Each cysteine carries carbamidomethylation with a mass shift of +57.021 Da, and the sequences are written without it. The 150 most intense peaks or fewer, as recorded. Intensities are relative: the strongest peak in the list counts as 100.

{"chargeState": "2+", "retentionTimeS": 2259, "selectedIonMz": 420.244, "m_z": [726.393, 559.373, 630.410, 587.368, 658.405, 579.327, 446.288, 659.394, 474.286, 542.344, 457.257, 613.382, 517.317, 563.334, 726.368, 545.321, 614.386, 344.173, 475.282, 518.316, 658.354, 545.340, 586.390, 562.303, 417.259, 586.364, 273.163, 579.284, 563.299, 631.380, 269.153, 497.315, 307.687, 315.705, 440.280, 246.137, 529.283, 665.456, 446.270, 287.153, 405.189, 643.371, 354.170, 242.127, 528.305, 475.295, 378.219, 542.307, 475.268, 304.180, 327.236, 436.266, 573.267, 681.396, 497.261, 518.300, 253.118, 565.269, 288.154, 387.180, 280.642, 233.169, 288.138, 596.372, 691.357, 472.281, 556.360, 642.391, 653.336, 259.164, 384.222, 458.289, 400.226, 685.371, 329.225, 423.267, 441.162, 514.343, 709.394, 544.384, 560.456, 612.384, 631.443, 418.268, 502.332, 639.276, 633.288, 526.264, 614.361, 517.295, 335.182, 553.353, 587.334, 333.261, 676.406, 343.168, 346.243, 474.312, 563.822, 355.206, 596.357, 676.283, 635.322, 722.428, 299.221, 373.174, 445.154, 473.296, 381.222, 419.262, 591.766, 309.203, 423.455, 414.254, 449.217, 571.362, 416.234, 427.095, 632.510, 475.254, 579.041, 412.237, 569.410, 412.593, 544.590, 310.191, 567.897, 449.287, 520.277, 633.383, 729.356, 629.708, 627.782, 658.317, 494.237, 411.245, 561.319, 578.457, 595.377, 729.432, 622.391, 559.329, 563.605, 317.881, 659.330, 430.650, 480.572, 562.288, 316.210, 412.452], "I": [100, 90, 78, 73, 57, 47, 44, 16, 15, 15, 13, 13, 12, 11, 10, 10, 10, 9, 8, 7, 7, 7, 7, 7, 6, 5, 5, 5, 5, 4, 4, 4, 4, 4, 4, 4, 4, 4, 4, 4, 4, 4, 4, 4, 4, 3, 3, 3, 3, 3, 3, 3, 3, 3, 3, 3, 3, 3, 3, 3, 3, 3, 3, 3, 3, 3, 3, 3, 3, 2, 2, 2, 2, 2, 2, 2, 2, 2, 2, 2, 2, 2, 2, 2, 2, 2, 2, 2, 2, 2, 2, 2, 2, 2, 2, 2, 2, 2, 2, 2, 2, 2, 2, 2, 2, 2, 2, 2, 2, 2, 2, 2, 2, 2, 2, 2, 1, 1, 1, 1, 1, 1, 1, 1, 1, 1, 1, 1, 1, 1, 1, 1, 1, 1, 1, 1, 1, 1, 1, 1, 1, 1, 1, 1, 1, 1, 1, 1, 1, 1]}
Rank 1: IFRGLAY 99%
Mods: none
Elemental formula: C41H62N10O9
Explained intensity: 56%
Cleavages seen: 6 of 6
Peptide ends: one end was not made by the enzyme
Order not shown by the fragments: none
Ions assigned: [(233.17, "a2"), (253.12, "y2"), (411.25, "prec-H2O²⁺"), (417.26, "b3"), (446.29, "a4"), (457.26, "b4-NH3"), (474.29, "b4"), (559.37, "a5"), (562.30, "y5-NH3"), (579.33, "y5"), (587.37, "b5"), (630.41, "a6"), (658.41, "b6"), (726.39, "y6")]

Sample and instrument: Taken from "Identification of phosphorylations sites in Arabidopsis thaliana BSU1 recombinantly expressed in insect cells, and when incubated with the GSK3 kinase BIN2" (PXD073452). Source species: Arabidopsis thaliana. Protease for the digest: chymotrypsin.